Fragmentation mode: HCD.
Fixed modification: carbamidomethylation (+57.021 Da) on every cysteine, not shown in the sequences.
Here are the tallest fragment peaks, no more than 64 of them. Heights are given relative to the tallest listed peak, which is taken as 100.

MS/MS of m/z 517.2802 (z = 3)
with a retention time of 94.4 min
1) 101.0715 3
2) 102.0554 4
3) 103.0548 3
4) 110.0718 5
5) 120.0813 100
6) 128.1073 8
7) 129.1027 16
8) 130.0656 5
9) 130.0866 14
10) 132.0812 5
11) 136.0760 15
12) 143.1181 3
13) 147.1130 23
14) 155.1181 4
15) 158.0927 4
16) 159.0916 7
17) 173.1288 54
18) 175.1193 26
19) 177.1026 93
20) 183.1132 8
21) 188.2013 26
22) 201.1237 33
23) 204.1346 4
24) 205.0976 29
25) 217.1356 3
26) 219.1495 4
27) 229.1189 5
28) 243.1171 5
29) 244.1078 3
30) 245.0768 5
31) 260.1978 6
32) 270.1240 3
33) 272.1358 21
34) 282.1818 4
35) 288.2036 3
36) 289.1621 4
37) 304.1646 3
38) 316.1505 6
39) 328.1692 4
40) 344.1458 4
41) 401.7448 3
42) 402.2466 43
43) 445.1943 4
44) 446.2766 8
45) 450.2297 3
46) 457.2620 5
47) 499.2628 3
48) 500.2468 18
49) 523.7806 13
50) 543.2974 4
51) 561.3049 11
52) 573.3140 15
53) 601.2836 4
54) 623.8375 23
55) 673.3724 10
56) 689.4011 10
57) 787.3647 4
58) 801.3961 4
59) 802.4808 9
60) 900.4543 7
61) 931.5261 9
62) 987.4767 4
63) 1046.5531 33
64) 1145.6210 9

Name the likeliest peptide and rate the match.
  GFVTVDELKDWIK, probability 0.99

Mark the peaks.
* 120.08 = imm. F
* 177.10 = a2
* 173.13 = internal-VT-CO
* 201.12 = internal-VT
* 1046.55 = y8
* 205.10 = b2
* 623.84 = y10²⁺
* 147.11 = y1
* 129.10 = y1-H2O
* 573.31 = y9²⁺
* 130.09 = y1-NH3
* 523.78 = y8²⁺
* 561.30 = y4
* 673.37 = y11²⁺
* 689.40 = y5
* 1145.62 = y9
* 802.48 = y6
* 931.53 = y7
* 446.28 = y3
* 183.11 = internal-VT-H2O
* 159.09 = imm. W
* 316.15 = internal-TVD
* 260.20 = y2
* 457.26 = y7-H2O²⁺
* 245.08 = internal-DE
* 445.19 = internal-TVDE
* 543.30 = y4-H2O
* 344.15 = internal-VDE
* 102.06 = imm. E
* 304.16 = b3
* 401.74 = y6²⁺